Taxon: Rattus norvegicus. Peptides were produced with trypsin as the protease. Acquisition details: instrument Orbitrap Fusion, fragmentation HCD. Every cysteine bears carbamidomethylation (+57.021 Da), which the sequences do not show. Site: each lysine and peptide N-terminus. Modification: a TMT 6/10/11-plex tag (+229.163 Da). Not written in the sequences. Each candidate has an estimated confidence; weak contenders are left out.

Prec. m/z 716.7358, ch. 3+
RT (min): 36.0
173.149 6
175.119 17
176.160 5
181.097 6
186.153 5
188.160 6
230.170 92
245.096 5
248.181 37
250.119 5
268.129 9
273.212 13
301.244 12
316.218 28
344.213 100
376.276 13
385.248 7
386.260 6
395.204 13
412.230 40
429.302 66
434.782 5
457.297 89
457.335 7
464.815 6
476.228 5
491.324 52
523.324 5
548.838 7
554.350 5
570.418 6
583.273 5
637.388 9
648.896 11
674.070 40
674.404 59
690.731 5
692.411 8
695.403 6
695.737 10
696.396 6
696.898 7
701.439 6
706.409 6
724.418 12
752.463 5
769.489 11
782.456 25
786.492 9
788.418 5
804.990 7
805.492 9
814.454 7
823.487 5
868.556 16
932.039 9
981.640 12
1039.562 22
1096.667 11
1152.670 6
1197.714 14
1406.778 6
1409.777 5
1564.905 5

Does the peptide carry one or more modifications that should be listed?
Yep: oxidation on M4 and oxidation on M14.

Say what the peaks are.
m/z 175.119: y(1)
m/z 476.228: y(4)
m/z 523.324: y(7)^2
m/z 344.213: b(1)
m/z 457.297: b(2)
m/z 554.350: b(3)
m/z 788.418: b(5)
m/z 412.230: y(4)-CH4SO
m/z 769.489: y(5)-CH4SO
m/z 868.556: y(6)-CH4SO
m/z 981.640: y(7)-CH4SO
m/z 491.324: y(7)-CH4SO^2
m/z 1096.667: y(8)-CH4SO
m/z 1197.714: y(9)-CH4SO
m/z 637.388: b(4)-CH4SO
m/z 724.418: b(5)-CH4SO
m/z 823.487: b(6)-CH4SO
m/z 1039.562: b(8)-CH4SO
m/z 316.218: a(1)
m/z 429.302: a(2)
m/z 695.403: prec-CH4SO^3
m/z 570.418: internal-IVK
m/z 230.170: whole tag
m/z 695.737: prec-CH4SO^3 isotope

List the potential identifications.
1. NIPM[+15.9949]SVTDIVKPGM[+15.9949]R [high]

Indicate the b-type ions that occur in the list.
b1, b2, b3 and b5.

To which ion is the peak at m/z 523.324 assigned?
For m/z 523.324, the assignment is y(7)^2: the last 7 residues (IVKPGMR), charge 2+.

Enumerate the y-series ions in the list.
y1, y4 and y7.